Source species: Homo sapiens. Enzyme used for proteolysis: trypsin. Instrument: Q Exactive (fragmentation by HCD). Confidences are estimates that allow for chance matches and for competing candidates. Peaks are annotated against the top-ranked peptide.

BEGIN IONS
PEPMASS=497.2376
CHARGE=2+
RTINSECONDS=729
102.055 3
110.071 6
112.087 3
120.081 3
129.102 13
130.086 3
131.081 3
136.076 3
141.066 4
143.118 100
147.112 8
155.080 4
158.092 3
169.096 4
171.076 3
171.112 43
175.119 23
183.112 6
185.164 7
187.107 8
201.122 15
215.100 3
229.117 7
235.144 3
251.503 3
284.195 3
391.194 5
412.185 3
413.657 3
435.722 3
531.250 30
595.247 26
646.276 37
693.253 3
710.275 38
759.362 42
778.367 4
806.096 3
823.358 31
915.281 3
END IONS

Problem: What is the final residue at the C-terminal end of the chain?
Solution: Arginine [R].

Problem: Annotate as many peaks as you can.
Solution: 175.119: y1; 391.194: y3; 595.247: y5; 710.275: y6; 823.358: y7; 412.185: y7++; 171.112: b2; 284.195: b3; 158.092: y1-NH3; 531.250: y5-CH4SO; 646.276: y6-CH4SO; 693.253: y6-NH3; 759.362: y7-CH4SO; 143.118: a2; 201.122: internal ID-CO; 229.117: internal ID; 112.087: imm(R-NH3)

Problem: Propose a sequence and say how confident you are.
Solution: {"AVIDGM(ox)TDR": "99%"}

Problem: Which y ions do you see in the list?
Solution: y1, y3, y5, y6 and y7.

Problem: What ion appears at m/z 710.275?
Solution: The peak at m/z 710.275 is the ion y6, which here means the last 6 residues (DGMTDR), charge 1+.

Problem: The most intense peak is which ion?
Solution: For m/z 143.118, the assignment is a2: the first 2 residues (AV), charge 1+, minus CO.

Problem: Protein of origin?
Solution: Tetratricopeptide repeat protein 27 (TTC27, Q6P3X3), residues 674 to 682.